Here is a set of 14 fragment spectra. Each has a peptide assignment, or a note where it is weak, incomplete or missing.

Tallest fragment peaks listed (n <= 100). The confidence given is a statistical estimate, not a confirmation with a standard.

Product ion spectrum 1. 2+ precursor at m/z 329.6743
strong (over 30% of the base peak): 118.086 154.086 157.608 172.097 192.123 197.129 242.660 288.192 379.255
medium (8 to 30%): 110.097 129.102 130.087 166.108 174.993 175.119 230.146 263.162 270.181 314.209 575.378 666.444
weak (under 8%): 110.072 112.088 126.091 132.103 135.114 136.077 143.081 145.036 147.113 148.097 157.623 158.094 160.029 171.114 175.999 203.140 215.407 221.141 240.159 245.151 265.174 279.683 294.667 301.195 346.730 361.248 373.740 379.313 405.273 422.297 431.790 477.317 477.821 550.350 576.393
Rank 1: unknown
Precursor neutral mass: 657.334 Da

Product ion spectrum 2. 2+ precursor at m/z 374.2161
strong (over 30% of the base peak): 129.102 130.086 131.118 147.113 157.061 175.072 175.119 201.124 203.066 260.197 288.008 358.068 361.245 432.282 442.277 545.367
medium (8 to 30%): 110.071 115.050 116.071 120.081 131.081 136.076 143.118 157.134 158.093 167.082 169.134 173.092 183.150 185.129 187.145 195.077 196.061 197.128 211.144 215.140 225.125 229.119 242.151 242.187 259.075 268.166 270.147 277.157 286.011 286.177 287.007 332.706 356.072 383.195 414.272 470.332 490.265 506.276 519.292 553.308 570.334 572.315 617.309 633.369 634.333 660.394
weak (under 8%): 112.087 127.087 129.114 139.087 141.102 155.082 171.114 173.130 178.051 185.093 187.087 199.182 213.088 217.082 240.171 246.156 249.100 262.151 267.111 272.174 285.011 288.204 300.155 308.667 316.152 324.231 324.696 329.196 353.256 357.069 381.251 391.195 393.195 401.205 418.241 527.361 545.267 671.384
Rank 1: SDIATIK (0.95)
Formula: C32H58N8O12; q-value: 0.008; Precursor neutral mass: 746.418 Da; Residues whose order the peaks leave open: none
Matched peaks:
m/z 147.113: y1
m/z 260.197: y2
m/z 361.245: y3
m/z 432.282: y4
m/z 545.367: y5
m/z 660.394: y6
m/z 203.066: b2
m/z 316.152: b3
m/z 129.102: y1-H2O
m/z 130.086: y1-NH3
m/z 242.187: y2-H2O
m/z 414.272: y4-H2O
m/z 527.361: y5-H2O
m/z 175.072: a2
m/z 268.166: internal IAT-H2O
m/z 286.177: internal IAT
m/z 300.155: internal DIA
m/z 401.205: internal DIAT

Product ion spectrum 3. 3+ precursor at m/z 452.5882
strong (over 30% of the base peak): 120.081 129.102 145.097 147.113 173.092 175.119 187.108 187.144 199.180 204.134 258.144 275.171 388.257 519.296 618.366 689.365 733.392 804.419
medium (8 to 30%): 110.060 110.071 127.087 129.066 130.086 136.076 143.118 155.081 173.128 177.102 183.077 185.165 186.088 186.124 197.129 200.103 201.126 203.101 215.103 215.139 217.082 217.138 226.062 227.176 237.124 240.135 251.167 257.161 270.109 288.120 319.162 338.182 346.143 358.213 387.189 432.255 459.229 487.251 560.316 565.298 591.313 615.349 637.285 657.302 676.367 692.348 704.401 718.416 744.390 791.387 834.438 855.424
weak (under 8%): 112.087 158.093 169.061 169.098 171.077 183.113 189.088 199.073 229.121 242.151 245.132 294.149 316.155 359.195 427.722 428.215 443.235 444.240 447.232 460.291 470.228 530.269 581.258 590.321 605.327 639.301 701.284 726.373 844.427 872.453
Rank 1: LLSGLQEKPDQK (0.98)
Formula: C59H102N16O20; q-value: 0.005; Precursor neutral mass: 1354.743 Da; Residues whose order the peaks leave open: S3-L5, P9-D10
Matched peaks:
m/z 147.113: y1
m/z 275.171: y2
m/z 487.251: y4
m/z 615.349: y5
m/z 744.390: y6
m/z 872.453: y7
m/z 565.298: y10 2+
m/z 227.176: b2
m/z 605.327: b11 2+
m/z 129.102: y1-H2O
m/z 130.086: y1-NH3
m/z 257.161: y2-H2O
m/z 258.144: y2-NH3
m/z 470.228: y4-NH3
m/z 726.373: y6-H2O
m/z 855.424: y7-NH3
m/z 427.722: y7-H2O 2+
m/z 428.215: y7-NH3 2+
m/z 199.180: a2

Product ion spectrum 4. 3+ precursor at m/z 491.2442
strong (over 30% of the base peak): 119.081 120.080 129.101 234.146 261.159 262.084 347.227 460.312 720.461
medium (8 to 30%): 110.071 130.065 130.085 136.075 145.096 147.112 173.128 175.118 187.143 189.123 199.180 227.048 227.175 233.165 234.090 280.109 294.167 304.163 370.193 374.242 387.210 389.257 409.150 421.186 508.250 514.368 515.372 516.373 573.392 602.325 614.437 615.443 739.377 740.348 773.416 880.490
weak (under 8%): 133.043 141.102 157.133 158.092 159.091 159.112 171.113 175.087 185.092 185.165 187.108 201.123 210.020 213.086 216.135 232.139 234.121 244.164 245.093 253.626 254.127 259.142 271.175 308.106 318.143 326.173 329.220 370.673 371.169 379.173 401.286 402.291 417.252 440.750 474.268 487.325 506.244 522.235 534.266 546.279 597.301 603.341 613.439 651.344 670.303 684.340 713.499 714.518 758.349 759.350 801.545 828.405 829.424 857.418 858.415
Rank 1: NFQETIHQLEGR (0.35); another sequence or form (0.65)
Precursor neutral mass: 1470.711 Da
Matched peaks:
m/z 175.118: y1
m/z 232.139: y2
m/z 474.268: y4
m/z 602.325: y5
m/z 739.377: y6
m/z 370.193: y6 2+
m/z 158.092: y1-NH3
m/z 597.301: y10-NH3 2+
m/z 245.093: b2-NH3
m/z 234.121: a2
m/z 110.071: imm. H
m/z 120.080: imm. F

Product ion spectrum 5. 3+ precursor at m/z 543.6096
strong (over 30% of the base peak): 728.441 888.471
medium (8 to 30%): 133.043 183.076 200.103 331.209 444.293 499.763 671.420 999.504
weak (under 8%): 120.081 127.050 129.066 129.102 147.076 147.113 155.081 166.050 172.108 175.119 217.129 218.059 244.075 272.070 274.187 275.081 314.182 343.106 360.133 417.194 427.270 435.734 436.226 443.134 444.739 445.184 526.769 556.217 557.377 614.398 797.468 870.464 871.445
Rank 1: not identified
Precursor neutral mass: 1627.807 Da

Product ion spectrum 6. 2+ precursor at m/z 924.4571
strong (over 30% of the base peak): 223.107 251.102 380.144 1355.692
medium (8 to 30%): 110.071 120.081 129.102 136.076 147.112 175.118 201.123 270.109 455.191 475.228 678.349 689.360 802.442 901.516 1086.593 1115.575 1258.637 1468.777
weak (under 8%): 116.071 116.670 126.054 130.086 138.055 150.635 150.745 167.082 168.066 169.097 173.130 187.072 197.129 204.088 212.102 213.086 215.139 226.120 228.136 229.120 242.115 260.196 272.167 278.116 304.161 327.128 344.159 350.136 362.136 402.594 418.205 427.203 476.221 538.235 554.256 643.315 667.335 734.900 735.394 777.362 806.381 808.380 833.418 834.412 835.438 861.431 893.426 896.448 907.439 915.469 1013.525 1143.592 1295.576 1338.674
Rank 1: no reliable match
Precursor neutral mass: 1846.900 Da

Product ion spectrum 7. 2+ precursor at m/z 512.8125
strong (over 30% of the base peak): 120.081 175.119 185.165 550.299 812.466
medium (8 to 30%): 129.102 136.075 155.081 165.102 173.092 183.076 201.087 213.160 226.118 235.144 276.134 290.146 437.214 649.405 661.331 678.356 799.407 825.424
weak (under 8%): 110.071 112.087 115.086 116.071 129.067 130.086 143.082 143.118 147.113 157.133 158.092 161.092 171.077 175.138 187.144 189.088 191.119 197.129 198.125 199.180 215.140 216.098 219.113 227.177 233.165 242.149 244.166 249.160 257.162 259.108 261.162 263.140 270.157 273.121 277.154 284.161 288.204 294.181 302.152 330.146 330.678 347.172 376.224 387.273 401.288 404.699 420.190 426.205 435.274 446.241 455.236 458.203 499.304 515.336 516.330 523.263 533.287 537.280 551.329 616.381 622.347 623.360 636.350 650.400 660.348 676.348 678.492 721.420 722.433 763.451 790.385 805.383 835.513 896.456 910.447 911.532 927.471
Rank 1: LVYVYLVR (0.65); another sequence or form (0.35)
Precursor neutral mass: 1023.610 Da
Matched peaks:
m/z 175.119: y1
m/z 387.273: y3
m/z 649.405: y5
m/z 812.466: y6
m/z 911.532: y7
m/z 213.160: b2
m/z 376.224: b3
m/z 158.092: y1-NH3
m/z 257.162: y2-NH3
m/z 185.165: a2
m/z 426.205: internal YVY
m/z 112.087: imm. R-NH3
m/z 136.075: imm. Y

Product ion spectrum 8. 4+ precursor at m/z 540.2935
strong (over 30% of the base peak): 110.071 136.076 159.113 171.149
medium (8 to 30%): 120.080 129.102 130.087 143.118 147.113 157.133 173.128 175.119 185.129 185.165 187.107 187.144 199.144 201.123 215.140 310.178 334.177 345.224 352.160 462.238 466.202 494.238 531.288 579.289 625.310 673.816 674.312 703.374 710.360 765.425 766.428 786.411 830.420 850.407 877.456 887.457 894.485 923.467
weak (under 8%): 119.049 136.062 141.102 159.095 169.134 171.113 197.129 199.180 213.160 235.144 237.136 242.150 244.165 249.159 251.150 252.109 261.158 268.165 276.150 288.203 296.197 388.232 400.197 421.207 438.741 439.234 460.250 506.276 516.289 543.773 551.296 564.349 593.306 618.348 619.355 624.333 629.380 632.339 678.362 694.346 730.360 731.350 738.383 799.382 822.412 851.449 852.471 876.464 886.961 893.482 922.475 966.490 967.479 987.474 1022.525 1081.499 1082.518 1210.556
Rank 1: none found
Precursor neutral mass: 2157.145 Da

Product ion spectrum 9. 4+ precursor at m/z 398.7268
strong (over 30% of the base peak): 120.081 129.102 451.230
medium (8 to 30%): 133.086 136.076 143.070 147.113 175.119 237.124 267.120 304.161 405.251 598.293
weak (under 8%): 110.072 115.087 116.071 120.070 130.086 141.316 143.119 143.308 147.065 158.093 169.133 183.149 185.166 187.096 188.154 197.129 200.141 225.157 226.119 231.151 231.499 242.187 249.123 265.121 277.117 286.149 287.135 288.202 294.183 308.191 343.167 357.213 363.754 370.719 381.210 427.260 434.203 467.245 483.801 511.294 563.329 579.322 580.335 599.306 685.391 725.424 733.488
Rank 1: LKDAEKPVLFFER (0.95)
Formula: C75H118N18O20; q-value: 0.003; Precursor neutral mass: 1590.878 Da; Residues whose order the peaks leave open: L1-K2, A4-K6, P7-L9
Matched peaks:
m/z 175.119: y1
m/z 304.161: y2
m/z 451.230: y3
m/z 226.119: y3 2+
m/z 598.293: y4
m/z 242.187: b2
m/z 357.213: b3
m/z 685.391: b6
m/z 158.093: y1-NH3
m/z 286.149: y2-H2O
m/z 287.135: y2-NH3
m/z 434.203: y3-NH3
m/z 225.157: b2-NH3
m/z 169.133: internal PV-CO
m/z 197.129: internal PV
m/z 249.123: internal FE-CO
m/z 277.117: internal FE
m/z 120.081: imm. F

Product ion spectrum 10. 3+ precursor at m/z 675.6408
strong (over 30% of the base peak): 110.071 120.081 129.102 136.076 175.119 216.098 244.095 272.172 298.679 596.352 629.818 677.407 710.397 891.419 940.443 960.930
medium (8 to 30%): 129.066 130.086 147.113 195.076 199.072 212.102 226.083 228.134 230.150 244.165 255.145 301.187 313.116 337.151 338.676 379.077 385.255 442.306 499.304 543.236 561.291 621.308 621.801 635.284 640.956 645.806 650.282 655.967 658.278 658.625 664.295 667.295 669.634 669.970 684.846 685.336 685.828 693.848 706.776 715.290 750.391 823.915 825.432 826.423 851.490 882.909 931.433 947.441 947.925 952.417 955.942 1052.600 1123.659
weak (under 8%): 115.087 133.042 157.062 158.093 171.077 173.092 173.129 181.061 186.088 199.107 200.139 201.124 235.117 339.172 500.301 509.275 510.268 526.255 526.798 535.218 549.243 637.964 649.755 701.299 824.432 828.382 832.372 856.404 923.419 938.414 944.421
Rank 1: unknown
Precursor neutral mass: 2023.901 Da

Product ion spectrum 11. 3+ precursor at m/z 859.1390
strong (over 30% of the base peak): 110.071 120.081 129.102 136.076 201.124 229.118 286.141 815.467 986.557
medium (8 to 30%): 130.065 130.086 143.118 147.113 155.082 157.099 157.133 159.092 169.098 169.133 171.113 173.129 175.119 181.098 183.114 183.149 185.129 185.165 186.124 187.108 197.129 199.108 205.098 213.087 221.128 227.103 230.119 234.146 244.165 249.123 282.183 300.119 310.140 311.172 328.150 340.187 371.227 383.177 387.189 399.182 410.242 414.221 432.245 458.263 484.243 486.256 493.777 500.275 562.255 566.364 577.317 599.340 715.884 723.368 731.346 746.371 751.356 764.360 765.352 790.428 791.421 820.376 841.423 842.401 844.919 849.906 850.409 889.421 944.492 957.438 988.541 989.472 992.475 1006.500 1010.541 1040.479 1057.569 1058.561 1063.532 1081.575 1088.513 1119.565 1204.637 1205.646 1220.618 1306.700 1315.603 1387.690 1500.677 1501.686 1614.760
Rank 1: unidentified
Precursor neutral mass: 2574.395 Da

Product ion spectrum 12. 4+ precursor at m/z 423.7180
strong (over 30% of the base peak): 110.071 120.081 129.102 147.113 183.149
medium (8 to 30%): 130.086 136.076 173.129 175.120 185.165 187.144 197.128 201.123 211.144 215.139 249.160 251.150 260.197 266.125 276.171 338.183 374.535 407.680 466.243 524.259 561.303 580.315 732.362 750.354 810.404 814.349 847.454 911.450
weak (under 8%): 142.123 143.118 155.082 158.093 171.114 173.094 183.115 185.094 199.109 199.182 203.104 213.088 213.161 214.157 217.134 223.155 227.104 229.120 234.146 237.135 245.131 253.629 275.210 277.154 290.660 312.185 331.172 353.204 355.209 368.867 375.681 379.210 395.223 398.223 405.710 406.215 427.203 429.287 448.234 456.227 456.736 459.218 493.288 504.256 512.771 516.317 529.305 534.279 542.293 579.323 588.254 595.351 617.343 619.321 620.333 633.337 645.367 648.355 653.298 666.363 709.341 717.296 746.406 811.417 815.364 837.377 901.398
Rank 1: VITVHQISPEEM[Oxidation]HR (0.99)
Formula: C72H118N22O23S; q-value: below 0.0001; Precursor neutral mass: 1690.843 Da; Residues whose order the peaks leave open: V1-I2, T3-V4, H5-I7, M12-H13
Matched peaks:
m/z 175.120: y1
m/z 459.218: y3
m/z 588.254: y4
m/z 717.296: y5
m/z 814.349: y6
m/z 407.680: y6 2+
m/z 901.398: y7
m/z 427.203: y10 3+
m/z 213.161: b2
m/z 158.093: y1-NH3
m/z 524.259: y4-CH4SO
m/z 750.354: y6-CH4SO
m/z 375.681: y6-CH4SO 2+
m/z 185.165: a2
m/z 110.071: imm. H

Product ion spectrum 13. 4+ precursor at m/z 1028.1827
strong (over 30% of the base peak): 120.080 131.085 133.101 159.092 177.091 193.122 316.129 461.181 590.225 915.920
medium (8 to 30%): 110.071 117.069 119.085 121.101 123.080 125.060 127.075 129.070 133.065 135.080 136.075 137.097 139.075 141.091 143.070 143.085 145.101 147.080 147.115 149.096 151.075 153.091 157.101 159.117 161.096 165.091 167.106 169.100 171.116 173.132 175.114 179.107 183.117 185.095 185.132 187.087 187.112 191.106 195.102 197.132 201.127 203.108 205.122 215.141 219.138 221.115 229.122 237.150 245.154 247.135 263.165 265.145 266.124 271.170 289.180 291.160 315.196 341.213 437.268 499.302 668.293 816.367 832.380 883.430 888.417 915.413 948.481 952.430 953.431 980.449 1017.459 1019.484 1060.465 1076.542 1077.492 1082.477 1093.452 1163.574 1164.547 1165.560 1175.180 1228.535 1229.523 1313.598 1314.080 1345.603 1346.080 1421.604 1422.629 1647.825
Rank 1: [Gln->pyro-Glu]-QYWEYQFQHQPSQEEC[Carbamidomethyl]EGSSLSAVFEHFAM[Oxidation]M[Oxidation]QR (0.60); another sequence or form (0.40)
Precursor neutral mass: 4108.702 Da
Matched peaks:
m/z 668.293: y5
m/z 952.430: y7
m/z 1228.535: y9
m/z 915.413: y16 2+
m/z 461.181: b3
m/z 590.225: b4
m/z 1421.604: b10
m/z 888.417: y7-CH4SO
m/z 883.430: y16-CH4SO 2+
m/z 110.071: imm. H
m/z 120.080: imm. F
m/z 136.075: imm. Y
m/z 159.092: imm. W
m/z 915.920: y16 2+ iso1
m/z 953.431: y7 iso1

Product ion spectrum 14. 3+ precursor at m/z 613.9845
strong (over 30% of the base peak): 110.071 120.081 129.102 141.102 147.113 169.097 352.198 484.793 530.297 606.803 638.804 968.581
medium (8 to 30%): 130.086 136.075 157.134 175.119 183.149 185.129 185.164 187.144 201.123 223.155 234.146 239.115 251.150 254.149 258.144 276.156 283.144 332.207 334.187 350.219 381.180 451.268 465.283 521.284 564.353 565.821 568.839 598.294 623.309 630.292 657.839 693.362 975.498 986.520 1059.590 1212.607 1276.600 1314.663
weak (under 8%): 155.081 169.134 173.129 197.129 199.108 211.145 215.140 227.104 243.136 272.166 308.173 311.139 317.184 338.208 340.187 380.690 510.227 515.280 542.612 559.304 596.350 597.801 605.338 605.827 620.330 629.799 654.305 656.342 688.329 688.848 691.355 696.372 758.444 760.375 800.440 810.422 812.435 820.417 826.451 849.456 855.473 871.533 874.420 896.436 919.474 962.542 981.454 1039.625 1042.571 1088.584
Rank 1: ITHLVPGTFNHLESM[Oxidation]K (0.99)
Formula: C82H130N22O24S; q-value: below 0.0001; Precursor neutral mass: 1838.932 Da; Residues whose order the peaks leave open: I1-T2, P6-F9, S14-M15
Matched peaks:
m/z 147.113: y1
m/z 381.180: y3
m/z 510.227: y4
m/z 623.309: y5
m/z 760.375: y6
m/z 380.690: y6 2+
m/z 874.420: y7
m/z 1276.600: y11
m/z 638.804: y11 2+
m/z 688.329: y12 2+
m/z 542.612: y14 3+
m/z 215.140: b2
m/z 352.198: b3
m/z 465.283: b4
m/z 564.353: b5
m/z 129.102: y1-H2O
m/z 130.086: y1-NH3
m/z 317.184: y3-CH4SO
m/z 696.372: y6-CH4SO
m/z 1212.607: y11-CH4SO
m/z 606.803: y11-CH4SO 2+
m/z 629.799: y11-H2O 2+
m/z 630.292: y11-NH3 2+
m/z 656.342: y12-CH4SO 2+
m/z 197.129: b2-H2O
m/z 334.187: b3-H2O
m/z 187.144: a2
m/z 254.149: internal VPG
m/z 350.219: internal HLV
m/z 451.268: internal THLV
m/z 654.305: internal PGTFNH
m/z 110.071: imm. H
m/z 120.081: imm. F

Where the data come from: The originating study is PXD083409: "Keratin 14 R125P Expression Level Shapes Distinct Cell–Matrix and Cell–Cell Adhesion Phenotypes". The sample derives from Homo sapiens. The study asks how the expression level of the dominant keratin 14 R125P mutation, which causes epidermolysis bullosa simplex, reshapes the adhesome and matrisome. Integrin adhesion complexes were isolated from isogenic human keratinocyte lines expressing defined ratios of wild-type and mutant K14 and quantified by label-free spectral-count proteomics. The protein sample was treated with trypsin for digestion. MS/MS acquired on Q Exactive HF.